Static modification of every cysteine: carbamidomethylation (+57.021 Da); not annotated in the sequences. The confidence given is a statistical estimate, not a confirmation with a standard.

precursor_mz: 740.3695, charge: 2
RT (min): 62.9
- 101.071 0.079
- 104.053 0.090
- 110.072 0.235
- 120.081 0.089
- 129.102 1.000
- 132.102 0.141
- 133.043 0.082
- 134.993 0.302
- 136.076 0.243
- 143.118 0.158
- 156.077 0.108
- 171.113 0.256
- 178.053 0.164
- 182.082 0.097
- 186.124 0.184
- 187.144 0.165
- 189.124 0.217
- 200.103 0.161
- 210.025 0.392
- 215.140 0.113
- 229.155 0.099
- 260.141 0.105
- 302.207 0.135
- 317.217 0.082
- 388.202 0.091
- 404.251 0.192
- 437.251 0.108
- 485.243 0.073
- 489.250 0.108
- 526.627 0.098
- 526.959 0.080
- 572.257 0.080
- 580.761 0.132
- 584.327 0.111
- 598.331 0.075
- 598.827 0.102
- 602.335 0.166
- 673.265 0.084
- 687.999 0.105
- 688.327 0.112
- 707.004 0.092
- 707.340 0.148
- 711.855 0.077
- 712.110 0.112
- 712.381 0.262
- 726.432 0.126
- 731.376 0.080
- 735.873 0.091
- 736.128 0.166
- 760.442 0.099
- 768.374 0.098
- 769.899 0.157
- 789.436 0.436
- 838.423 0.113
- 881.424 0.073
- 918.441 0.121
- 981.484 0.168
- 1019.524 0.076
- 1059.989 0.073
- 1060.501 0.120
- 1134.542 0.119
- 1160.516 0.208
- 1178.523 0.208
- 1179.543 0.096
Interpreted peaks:
y1	132.102
y2	189.124
y3	302.207
y7	707.340
b2	260.141
b3	388.202
b4	489.250
b5	602.335
b11	1178.523
y2-18	171.113
b5-18	584.327
b11-18	1160.516
b11-18^2	580.761
Imm-Q	101.071
Imm-M	104.053
Imm-C(cam)	133.043
Ranking: {"MKQTIGNSCGTIGL": 0.99}
PTMs: only the fixed ones
Share of listed intensity explained: 23%
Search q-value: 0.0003
From protein: Ubiquitin carboxyl-terminal hydrolase isozyme L1 (UCHL1, P09936)
Residues: 82-95
Species: Homo sapiens
Order not shown by the fragments: M1-K2, G6-N7, S8-T11

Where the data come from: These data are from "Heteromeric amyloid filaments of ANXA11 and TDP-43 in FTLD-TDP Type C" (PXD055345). Species sampled: Homo sapiens. Experimental condition: material: prefrontal cortex, sarkosyl-insoluble filament extract; clinical group: FTLD-TDP type C; extract: sarkosyl-insoluble, chymotrypsin digest; fraction: 3. Proteolytic enzyme: chymotrypsin. The instrument in this experiment was Q Exactive Plus; ions were fragmented by HCD.